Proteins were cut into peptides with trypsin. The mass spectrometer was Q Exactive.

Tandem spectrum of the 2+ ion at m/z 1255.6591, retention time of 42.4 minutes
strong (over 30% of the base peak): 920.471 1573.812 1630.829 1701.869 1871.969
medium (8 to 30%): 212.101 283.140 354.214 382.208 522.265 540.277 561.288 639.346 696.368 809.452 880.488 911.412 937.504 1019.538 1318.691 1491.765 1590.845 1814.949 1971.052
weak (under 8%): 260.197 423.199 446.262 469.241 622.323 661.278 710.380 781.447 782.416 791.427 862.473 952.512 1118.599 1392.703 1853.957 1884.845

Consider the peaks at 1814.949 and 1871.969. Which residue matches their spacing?
A residue mass of 57.021, that of glycine (G), matches the observed gap of 57.020.

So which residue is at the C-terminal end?
Lysine [K].

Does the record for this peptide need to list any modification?
No reportable modification.

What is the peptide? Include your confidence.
{"PNAVSAVGLAGPGTAEVVPYVDADLK": 0.99}

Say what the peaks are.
[(212.101, "b2"), (260.197, "y2"), (283.140, "b3"), (354.214, "a4"), (382.208, "b4"), (446.262, "y4"), (469.241, "b5"), (522.265, "b6-H2O"), (540.277, "b6"), (561.288, "y5"), (622.323, "b7-NH3"), (639.346, "b7"), (661.278, "internal PYVDAD"), (696.368, "b8"), (809.452, "b9"), (862.473, "b10-H2O"), (880.488, "b10"), (920.471, "y8"), (937.504, "b11"), (1019.538, "y9"), (1118.599, "y10"), (1318.691, "y12"), (1392.703, "b16"), (1491.765, "b17"), (1573.812, "y15"), (1590.845, "b18"), (1630.829, "y16"), (1701.869, "y17"), (1814.949, "y18"), (1853.957, "y19-H2O"), (1871.969, "y19"), (1971.052, "y20")]

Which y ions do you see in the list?
y2, y4, y5, y8, y9, y10, y12, y15, y16, y17, y18, y19 and y20.

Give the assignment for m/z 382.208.
m/z: 382.208 | Ion: b4 | Description: the first 4 residues (PNAV), charge 1+